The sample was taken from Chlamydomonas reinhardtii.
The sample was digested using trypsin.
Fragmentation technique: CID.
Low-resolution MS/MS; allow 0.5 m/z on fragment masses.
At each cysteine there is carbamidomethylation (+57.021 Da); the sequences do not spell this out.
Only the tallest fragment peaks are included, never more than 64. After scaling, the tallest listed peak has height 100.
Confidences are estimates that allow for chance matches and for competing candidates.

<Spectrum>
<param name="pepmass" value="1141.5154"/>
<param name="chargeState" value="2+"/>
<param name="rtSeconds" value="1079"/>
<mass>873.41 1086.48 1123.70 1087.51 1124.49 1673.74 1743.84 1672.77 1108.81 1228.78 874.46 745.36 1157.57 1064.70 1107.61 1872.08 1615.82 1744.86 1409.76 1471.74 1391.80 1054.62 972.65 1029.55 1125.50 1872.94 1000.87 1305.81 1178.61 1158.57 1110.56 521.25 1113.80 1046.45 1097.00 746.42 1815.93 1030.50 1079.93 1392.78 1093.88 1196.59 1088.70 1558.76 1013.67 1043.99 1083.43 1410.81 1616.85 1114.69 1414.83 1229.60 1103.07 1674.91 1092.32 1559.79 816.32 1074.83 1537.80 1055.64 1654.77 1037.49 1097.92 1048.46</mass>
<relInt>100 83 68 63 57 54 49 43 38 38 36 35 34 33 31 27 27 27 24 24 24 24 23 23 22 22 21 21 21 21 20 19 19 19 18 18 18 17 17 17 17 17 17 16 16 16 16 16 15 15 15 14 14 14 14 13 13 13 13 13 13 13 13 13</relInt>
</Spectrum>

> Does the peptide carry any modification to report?
The answer is no.

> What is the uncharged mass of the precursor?
The m/z less the proton mass (1.00728), all multiplied by 2, is 2281.016 Da.

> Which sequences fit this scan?
GPGAGAGAAGGSGGEAAGGVGAGGGGGGGGGGR (99%)

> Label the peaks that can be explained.
y11 745.36, y12 816.32, y13 873.41, y14 972.65, y15 1029.55, y16 1086.48, y17 1157.57, y18 1228.78, y20 1414.83, y21 1471.74, y22 1558.76, y23 1615.82, y24 1672.77, y25 1743.84, y31++ 1064.70, b15 1054.62, b17 1196.59, b20 1409.76, b22 1537.80, y24-H2O 1654.77, b8-H2O 521.25, b15-NH3 1037.49, b16-H2O 1107.61, b17-H2O 1178.61, y11 isotope 746.42, y13 isotope 874.46, y15 isotope 1030.50, b15 isotope 1055.64, y16 isotope 1087.51, y17 isotope 1158.57, y18 isotope 1229.60, b20 isotope 1410.81, y22 isotope 1559.79, y23 isotope 1616.85, y24 isotope 1673.74, y25 isotope 1744.86

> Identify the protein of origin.
Elongator complex protein 5 (CHLRE_02g100750v5, A0A2K3E2B5), residues 469 to 501.

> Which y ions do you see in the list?
y11, y12, y13, y14, y15, y16, y17, y18, y20, y21, y22, y23, y24, y25 and y31.

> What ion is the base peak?
The peak at m/z 873.41 is y13: the last 13 residues (GAGGGGGGGGGGR), charge 1+.

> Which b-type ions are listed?
b15, b17, b20 and b22.